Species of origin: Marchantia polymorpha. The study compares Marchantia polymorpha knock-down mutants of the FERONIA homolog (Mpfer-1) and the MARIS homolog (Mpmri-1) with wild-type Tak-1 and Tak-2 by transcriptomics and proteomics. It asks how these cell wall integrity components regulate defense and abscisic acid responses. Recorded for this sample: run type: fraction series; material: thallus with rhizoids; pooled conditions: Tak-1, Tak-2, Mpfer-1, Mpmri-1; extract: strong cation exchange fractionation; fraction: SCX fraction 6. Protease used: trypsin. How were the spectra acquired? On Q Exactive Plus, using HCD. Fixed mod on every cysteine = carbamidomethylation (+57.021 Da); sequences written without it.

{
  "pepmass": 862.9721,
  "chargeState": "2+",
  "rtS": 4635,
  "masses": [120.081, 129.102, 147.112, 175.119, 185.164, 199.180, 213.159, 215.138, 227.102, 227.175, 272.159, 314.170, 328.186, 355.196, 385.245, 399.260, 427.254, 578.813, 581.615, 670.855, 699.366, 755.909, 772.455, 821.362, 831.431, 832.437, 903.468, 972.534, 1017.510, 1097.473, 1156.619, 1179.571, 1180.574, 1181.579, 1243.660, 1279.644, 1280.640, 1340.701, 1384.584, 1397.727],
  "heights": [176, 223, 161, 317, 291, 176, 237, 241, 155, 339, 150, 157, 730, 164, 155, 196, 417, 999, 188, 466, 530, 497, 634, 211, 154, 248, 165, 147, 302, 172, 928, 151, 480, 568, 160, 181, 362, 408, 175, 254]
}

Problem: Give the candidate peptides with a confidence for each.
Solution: LTLGPSPSAEPSNLTLK
Confidence: 0.99
Could also be: nothing close

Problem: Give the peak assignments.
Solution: y1 147.112, y7 772.455, y9 972.534, y11 1156.619, y11++ 578.813, y12 1243.660, y13 1340.701, y13++ 670.855, y14 1397.727, y14++ 699.366, y15++ 755.909, b2 215.138, b4 385.245, y1-H2O 129.102, int(EP) 227.102, int(TLG) 272.159, int(LGPS) 355.196

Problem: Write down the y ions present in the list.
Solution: y1, y7, y9, y11, y12, y13, y14 and y15.

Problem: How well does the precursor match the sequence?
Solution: Using the theoretical m/z of 862.9751, one obtains an error of -3.5 ppm.